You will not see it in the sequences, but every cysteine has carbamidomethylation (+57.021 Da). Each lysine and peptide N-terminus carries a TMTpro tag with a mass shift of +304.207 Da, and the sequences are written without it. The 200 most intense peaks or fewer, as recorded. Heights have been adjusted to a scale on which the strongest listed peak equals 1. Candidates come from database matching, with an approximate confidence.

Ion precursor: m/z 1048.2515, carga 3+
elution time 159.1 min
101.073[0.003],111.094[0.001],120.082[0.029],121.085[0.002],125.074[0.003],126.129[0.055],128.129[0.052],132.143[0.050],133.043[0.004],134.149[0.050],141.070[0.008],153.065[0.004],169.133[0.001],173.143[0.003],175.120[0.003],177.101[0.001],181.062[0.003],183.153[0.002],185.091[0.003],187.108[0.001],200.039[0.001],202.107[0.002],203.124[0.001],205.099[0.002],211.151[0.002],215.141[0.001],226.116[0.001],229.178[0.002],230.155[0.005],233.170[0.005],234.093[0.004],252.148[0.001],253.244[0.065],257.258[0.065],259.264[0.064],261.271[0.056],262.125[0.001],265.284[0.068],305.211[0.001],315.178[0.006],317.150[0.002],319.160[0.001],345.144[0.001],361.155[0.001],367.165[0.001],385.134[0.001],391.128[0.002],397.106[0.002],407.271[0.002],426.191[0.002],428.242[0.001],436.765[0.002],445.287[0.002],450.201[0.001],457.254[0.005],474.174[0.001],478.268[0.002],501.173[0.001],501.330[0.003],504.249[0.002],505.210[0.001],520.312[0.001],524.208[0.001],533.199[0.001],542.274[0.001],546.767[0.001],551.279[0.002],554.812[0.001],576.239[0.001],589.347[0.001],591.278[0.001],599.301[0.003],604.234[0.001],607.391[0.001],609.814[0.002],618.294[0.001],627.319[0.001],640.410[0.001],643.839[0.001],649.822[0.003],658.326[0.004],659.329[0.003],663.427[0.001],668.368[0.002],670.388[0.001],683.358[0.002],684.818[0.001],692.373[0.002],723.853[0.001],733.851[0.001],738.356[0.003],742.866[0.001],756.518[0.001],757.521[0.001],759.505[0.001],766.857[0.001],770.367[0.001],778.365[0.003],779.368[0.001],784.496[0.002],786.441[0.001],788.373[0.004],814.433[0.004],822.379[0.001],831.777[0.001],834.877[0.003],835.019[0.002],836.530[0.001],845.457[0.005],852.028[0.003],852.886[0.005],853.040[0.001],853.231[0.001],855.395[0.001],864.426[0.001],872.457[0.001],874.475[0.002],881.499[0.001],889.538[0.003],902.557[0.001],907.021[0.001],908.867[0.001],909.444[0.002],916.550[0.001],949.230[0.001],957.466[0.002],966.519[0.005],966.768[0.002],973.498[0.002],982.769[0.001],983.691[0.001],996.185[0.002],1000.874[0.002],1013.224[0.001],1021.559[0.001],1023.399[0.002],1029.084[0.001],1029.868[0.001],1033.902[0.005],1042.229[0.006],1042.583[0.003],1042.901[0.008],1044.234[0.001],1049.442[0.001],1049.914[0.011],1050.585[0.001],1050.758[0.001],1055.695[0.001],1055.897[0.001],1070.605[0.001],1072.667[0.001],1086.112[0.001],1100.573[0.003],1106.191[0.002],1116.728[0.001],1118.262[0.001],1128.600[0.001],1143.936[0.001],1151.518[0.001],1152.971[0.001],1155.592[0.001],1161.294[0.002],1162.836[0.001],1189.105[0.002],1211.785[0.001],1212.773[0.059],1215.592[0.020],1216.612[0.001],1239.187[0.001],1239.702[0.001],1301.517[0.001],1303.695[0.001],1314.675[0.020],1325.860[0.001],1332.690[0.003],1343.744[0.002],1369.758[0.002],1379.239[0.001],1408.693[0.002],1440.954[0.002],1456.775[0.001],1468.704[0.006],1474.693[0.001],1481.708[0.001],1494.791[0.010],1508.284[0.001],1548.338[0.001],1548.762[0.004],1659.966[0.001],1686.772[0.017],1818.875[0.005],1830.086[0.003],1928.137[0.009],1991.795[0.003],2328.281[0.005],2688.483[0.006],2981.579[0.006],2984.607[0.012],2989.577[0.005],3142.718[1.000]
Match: TNFFGTQDVCTELLPLIKPQGR, toss-up
Observed mass: 3141.733 Da
Explained peaks: immonium F at 120.082; immonium F iso1 at 121.085; tag reporter at 126.129; tag reporter at 128.129; tag reporter at 132.143; immonium C(cam) at 133.043; tag reporter at 134.149; y(1)+ at 175.120; y(5)-NH3++ at 436.765; y(5)++ at 445.287; y(4)+ at 457.254; b(2)+ at 520.312; y(9)++ at 663.427; y(11)++ at 784.496; b(4)+ at 814.433; y(12)++ at 835.019; y(5)+ at 889.538; prec-H2O+++ at 1042.229; prec-NH3+++ at 1042.583; y(16)++ at 1086.112; b(7)+ at 1100.573; y(8)+ at 1212.773; b(8)+ at 1215.592; y(20)-NH3++ at 1303.695; b(9)+ at 1314.675; y(9)+ at 1325.860; b(18)++ at 1343.744; b(10)+ at 1474.693; b(12)-H2O+ at 1686.772; y(14)+ at 1928.137; prec+ at 3142.718

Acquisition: Taxonomy: Cricetulus griseus. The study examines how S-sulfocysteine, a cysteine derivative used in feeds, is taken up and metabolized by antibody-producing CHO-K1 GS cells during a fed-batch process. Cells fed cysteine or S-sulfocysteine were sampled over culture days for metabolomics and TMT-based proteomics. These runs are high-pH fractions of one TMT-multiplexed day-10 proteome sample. Sample conditions: run type: fraction series; strain: CHO-K1 GS; material: cells; extract: tryptic peptides, high pH reversed-phase fraction; fraction: fraction 4. Cleaved with trypsin. For these measurements the instrument was timsTOF Pro.